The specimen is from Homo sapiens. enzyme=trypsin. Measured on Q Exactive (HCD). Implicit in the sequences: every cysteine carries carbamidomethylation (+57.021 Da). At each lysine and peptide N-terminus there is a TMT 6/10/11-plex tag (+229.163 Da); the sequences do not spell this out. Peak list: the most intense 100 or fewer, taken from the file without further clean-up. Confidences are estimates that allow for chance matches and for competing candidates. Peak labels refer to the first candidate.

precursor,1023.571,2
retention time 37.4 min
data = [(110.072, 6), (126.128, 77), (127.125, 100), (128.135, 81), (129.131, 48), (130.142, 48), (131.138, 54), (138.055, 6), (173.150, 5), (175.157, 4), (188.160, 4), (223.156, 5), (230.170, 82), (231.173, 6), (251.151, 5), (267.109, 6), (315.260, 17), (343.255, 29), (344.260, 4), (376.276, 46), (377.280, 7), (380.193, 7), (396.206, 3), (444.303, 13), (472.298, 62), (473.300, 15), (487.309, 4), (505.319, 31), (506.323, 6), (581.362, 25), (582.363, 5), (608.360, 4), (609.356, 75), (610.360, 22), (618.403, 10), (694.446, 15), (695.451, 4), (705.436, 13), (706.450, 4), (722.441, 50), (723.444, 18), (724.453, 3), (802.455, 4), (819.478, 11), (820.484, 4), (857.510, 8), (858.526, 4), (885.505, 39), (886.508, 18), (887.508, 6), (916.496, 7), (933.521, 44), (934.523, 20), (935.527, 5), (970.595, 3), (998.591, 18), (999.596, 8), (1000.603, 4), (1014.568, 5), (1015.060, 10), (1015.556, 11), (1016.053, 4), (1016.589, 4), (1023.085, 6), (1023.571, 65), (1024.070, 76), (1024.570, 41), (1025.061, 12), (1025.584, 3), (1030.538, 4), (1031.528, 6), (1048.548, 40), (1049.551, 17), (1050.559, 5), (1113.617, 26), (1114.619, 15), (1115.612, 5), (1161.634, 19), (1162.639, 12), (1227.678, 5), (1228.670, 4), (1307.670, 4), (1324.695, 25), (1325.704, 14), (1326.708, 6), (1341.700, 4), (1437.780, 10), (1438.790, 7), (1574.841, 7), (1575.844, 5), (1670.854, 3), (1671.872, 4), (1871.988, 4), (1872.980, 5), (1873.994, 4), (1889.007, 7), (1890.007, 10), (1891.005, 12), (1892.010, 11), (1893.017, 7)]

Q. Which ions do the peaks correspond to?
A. [(376.276, "y1+ +K"), (505.319, "y2+ +E"), (618.403, "y3+ +I"), (705.436, "y4+ +S"), (819.478, "y5+ +N"), (933.521, "y6+ +N"), (1048.548, "y7+ +N[Deamidated]"), (1161.634, "y8+ +L"), (1324.695, "y9+ +Y"), (1437.780, "y10+ +L"), (1574.841, "y11+ +H"), (343.255, "b1+ +L"), (472.298, "b2+ +E"), (609.356, "b3+ +H"), (722.441, "b4+ +L"), (885.505, "b5+ +Y"), (998.591, "b6+ +L"), (1113.617, "b7+ +N[Deamidated]"), (1341.700, "b9+ +NN"), (1670.854, "b12+ +SIE"), (487.309, "y2-H2O+"), (802.455, "y5-NH3+"), (916.496, "y6-NH3+"), (1030.538, "y7-H2O+"), (1031.528, "y7-NH3+"), (1307.670, "y9-NH3+"), (315.260, "a1+"), (444.303, "a2+"), (581.362, "a3+"), (694.446, "a4+"), (857.510, "a5+"), (970.595, "a6+"), (1014.568, "precursor-H2O++"), (1015.060, "precursor-NH3++"), (1023.571, "precursor++"), (223.156, "internal-HL-CO"), (251.151, "internal-HL"), (267.109, "internal-EH"), (380.193, "internal-EHL"), (110.072, "imm H"), (230.170, "tag ion"), (126.128, "tag reporter"), (127.125, "tag reporter"), (128.135, "tag reporter"), (129.131, "tag reporter"), (130.142, "tag reporter"), (131.138, "tag reporter"), (231.173, "tag ion iso1"), (344.260, "b1+ iso1"), (377.280, "y1+ iso1"), (473.300, "b2+ iso1"), (506.323, "y2+ iso1"), (582.363, "a3+ iso1"), (610.360, "b3+ iso1"), (695.451, "a4+ iso1"), (723.444, "b4+ iso1"), (724.453, "b4+ iso2"), (820.484, "y5+ iso1"), (886.508, "b5+ iso1"), (887.508, "b5+ iso2"), (934.523, "y6+ iso1"), (935.527, "y6+ iso2"), (999.596, "b6+ iso1"), (1000.603, "b6+ iso2"), (1015.556, "precursor-NH3++ iso1"), (1016.053, "precursor-NH3++ iso2"), (1024.070, "precursor++ iso1"), (1024.570, "precursor++ iso2"), (1049.551, "y7+ iso1"), (1050.559, "y7+ iso2"), (1114.619, "b7+ iso1"), (1115.612, "b7+ iso2"), (1162.639, "y8+ iso1"), (1325.704, "y9+ iso1"), (1326.708, "y9+ iso2"), (1438.790, "y10+ iso1"), (1575.844, "y11+ iso1")]

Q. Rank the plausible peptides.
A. LEHLYLN[Deamidated]NNSIEK (confidence 0.99)